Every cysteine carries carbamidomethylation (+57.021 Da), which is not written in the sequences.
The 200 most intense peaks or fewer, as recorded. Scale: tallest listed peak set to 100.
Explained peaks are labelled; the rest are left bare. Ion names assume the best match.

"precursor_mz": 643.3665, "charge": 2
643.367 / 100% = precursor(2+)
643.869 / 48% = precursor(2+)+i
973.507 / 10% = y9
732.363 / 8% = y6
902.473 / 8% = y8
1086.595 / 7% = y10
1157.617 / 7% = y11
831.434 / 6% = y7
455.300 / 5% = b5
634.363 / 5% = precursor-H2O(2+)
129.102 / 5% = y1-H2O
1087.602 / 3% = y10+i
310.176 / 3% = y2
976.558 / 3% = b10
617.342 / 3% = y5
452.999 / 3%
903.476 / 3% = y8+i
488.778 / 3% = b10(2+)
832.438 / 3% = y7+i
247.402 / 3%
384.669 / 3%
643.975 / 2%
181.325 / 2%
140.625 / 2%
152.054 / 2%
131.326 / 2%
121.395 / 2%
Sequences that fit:
- KAIAAVN[Deamidated]GLHYK [0.98]
Chemical formula: C59H96N16O16
Monoisotopic mass: 1284.7190 Da
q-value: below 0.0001
Protein's organism: Ferrimicrobium acidiphilum
Order not shown by the fragments: G8-H10, Y11-K12

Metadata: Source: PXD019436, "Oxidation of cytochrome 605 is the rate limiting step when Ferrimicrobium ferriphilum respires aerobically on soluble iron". The sample derives from Ferrimicrobium acidiphilum DSM 19497. Sample details: strain: DSM 19497; material: cells. Enzyme: trypsin. Which instrument and fragmentation? Orbitrap Fusion and HCD.